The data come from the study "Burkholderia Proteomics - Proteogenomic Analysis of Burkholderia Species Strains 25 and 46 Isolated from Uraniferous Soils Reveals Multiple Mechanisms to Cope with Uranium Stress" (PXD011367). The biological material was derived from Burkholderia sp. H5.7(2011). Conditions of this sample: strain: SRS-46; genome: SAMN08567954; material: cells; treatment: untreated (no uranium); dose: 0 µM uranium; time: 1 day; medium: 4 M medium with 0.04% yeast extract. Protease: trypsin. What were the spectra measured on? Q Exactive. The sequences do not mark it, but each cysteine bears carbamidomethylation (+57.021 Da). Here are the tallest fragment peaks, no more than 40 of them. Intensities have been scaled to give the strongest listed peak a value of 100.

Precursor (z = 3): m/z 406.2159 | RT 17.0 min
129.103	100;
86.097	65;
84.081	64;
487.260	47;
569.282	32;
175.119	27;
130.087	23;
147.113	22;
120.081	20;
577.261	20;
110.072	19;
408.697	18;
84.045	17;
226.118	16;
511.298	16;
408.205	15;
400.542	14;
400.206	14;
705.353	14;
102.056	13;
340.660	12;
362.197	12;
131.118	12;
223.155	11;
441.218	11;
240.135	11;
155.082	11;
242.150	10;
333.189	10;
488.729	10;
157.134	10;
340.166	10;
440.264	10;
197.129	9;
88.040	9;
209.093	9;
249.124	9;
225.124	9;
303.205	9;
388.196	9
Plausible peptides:
  DKFEKEHGVK | 0.90
Modifications: none
Calculated mass: 1215.6248 Da
Precursor mass error: +0.9 ppm
Explained intensity: 51%
Backbone bonds with an ion: 4 of 9
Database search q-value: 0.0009
Residues whose order the peaks leave open: D1-K2, F3-E6, G8-V9
Assignments: 84.045 E-H2O immonium; 84.081 K-NH3 immonium; 88.040 a1; 102.056 E immonium; 110.072 H immonium; 120.081 F immonium; 129.103 y1-H2O; 130.087 y1-NH3; 147.113 y1; 226.118 b2-H2O; 303.205 y3; 400.206 parent-H2O(3+); 400.542 parent-NH3(3+); 440.264 y4; 487.260 y8(2+)